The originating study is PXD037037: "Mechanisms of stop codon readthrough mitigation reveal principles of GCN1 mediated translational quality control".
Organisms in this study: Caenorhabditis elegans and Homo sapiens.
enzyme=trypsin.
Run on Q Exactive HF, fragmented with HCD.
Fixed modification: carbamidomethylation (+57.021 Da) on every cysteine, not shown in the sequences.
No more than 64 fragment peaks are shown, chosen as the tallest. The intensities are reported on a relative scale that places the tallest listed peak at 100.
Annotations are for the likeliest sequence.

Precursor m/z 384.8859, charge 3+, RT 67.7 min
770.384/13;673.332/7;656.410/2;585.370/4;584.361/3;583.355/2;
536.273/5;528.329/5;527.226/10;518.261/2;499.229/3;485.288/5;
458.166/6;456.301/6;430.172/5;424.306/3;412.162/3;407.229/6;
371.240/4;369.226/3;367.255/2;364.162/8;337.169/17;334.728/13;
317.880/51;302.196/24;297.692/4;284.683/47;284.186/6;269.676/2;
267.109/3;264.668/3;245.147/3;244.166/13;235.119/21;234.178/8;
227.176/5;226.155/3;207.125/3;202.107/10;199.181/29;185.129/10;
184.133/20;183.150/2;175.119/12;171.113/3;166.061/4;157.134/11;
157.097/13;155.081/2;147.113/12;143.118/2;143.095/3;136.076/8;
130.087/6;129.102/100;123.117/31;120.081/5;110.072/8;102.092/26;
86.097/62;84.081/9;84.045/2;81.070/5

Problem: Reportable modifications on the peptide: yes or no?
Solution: None to report.

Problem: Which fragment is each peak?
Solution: a2 (129.102), imm(L/I) (86.097), y5++ (337.169), y6 (770.384), b2 (157.097), y2 (244.166), y1 (147.113), int PHEY (527.226), imm(K-NH3) (84.081), int PHE (364.162), imm(H) (110.072), imm(Y) (136.076), y5 (673.332), y3 (407.229), y1-NH3 (130.087), y4 (536.273), int HEY (430.172), y2-H2O (226.155), int HEY-H2O (412.162), imm(E-H2O) (84.045), y4-H2O (518.261)

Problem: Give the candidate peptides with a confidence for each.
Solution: {"GVLLPHEYPK": "99%"}

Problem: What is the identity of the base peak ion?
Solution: The ion observed at m/z 129.102 is a2. It represents the first 2 residues (GV), charge 1+, minus CO.

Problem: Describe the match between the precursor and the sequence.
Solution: Calculation gives m/z 384.8852, hence an error of +1.7 ppm.